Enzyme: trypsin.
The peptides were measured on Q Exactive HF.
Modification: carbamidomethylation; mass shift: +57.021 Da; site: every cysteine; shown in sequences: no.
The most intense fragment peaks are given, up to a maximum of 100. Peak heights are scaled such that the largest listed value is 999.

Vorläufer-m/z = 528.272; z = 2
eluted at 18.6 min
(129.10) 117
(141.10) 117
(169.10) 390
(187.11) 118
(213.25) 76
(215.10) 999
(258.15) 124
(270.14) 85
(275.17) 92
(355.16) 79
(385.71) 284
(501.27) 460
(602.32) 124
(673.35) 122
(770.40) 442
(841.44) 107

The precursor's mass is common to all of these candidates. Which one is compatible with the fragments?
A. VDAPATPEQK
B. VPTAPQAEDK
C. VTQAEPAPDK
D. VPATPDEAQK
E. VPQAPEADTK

(A)
In terms of matched b and y ions, the counts are 8 for A, 0 for B, 0 for C, 1 for D and 0 for E.

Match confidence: almost certain
Labelled peaks:
275.17 y2 +QK
501.27 y4 +PE
602.32 y5 +T
673.35 y6 +A
770.40 y7 +P
385.71 y7++
841.44 y8 +A
215.10 b2 +VD
129.10 y1-H2O
187.11 a2
258.15 a3
141.10 internal AP-CO
169.10 internal AP
270.14 internal PAT
355.16 internal PEQ